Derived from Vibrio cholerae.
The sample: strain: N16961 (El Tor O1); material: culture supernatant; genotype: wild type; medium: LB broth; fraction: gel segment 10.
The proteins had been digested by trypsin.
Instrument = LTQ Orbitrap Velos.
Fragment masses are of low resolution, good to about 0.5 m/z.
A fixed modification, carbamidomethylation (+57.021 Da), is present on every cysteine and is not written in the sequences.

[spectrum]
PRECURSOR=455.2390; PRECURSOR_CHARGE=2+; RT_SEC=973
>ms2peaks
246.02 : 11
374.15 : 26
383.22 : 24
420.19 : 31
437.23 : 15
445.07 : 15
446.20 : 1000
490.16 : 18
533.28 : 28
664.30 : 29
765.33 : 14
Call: SGTMISVSK (firm, 99%)
Modified residues: none; Calculated mass: 908.4637 Da; Error: -0.3 ppm; Bond coverage: 4 of 8; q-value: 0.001; Stretches of unproven order: S1-G2, S6-K9
Assigned peaks: [(420.19, "y(4)"), (533.28, "y(5)"), (664.30, "y(6)"), (765.33, "y(7)"), (383.22, "y(7)^2"), (246.02, "b(3)"), (490.16, "b(5)"), (374.15, "y(7)-H2O^2"), (446.20, "parent-H2O^2")]